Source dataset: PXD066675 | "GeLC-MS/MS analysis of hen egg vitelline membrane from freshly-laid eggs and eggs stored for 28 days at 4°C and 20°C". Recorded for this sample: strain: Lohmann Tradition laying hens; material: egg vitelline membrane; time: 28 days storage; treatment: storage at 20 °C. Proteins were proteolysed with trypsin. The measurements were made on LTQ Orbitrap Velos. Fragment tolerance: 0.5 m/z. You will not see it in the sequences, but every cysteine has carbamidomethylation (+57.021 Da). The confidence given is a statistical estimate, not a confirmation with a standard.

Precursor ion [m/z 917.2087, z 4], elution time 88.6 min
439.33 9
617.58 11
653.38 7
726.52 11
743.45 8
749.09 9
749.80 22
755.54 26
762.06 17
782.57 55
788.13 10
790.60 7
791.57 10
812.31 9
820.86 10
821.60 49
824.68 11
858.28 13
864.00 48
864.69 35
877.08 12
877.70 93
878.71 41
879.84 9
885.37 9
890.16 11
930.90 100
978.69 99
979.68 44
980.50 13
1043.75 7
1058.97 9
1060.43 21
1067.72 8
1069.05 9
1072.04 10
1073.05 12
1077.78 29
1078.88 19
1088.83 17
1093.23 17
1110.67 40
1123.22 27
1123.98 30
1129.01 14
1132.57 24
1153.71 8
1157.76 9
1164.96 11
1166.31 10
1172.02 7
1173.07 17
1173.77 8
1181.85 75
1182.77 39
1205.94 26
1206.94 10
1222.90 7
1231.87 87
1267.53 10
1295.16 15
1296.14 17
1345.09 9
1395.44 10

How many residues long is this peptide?
It contains 34 residues.

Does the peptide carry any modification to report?
No, none to report.

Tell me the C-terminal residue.
Arginine, symbol R.

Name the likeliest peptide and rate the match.
1. HSSLNAAHNTVTFAAGLHECGSVVQVTPDTLIYR	confident, 99%

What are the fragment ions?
{"y7+": 877.70, "y8+": 978.69, "y9+": 1077.78, "y10+": 1205.94, "b12++": 617.58, "b15++": 762.06, "b20++": 1060.43, "b21++": 1088.83, "b23++": 1181.85, "b25++": 1295.16, "b25+++": 864.00, "b26++": 1345.09, "b27++": 1395.44, "b27+++": 930.90, "b32+++": 1110.67, "b33+++": 1164.96, "b22-H2O++": 1123.22, "y7+ 13C": 878.71, "y8+ 13C": 979.68, "y9+ 13C": 1078.88, "y10+ 13C": 1206.94}

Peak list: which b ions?
b12, b15, b20, b21, b23, b25, b26, b27, b32 and b33.

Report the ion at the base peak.
m/z 930.90: b27+++, the first 27 residues (HSSLNAAHNTVTFAAGLHECGSVVQVT), charge 3+.

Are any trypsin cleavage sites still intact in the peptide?
Zero missed sites.

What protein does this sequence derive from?
Zona pellucida sperm-binding protein 3 (ZP3, P79762), residues 92 to 125.